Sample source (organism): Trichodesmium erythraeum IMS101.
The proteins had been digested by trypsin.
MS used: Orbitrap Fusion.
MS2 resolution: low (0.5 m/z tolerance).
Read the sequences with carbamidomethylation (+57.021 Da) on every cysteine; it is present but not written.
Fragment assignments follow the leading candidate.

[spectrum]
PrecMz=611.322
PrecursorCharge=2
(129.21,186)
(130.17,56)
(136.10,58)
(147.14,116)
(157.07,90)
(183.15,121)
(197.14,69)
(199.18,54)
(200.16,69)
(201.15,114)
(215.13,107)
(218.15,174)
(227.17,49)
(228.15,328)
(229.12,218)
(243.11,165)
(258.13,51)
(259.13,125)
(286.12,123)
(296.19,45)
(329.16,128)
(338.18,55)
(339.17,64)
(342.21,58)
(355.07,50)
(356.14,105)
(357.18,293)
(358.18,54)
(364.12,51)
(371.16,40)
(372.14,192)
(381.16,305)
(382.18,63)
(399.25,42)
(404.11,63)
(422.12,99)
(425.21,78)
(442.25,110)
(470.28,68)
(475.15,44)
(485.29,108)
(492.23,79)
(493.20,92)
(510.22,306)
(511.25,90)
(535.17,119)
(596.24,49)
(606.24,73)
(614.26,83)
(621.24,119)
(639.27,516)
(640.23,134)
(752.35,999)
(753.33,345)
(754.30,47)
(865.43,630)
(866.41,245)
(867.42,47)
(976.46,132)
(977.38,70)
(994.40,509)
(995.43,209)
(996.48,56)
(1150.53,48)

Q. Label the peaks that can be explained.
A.
129.21 → b2 or y1-H2O
136.10 → imm Y
147.14 → y1
201.15 → y2-NH3
218.15 → y2
228.15 → b3
329.16 → a4
339.17 → b4-H2O
357.18 → b4
358.18 → b4 13C
364.12 → y3-NH3
381.16 → y3
382.18 → y3 13C
442.25 → a5
470.28 → b5
492.23 → y4-H2O
493.20 → y4-NH3
510.22 → y4
511.25 → y4 13C
621.24 → y5-H2O
639.27 → y5
640.23 → y5 13C
752.35 → y6
753.33 → y6 13C
865.43 → y7
866.41 → y7 13C
976.46 → y8-H2O or a9
994.40 → y8
995.43 → y8 13C
1150.53 → y10

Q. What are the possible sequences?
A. AGVEIIEEYAK, very strong

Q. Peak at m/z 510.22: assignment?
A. m/z 510.22 is y4: the last 4 residues (EYAK), charge 1+.

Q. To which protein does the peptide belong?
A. Glutathione reductase (Tery_4747, Q10VM1), residues 105 to 115.

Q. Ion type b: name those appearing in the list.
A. b3, b4 and b5.

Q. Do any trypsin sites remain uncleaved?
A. Zero missed sites.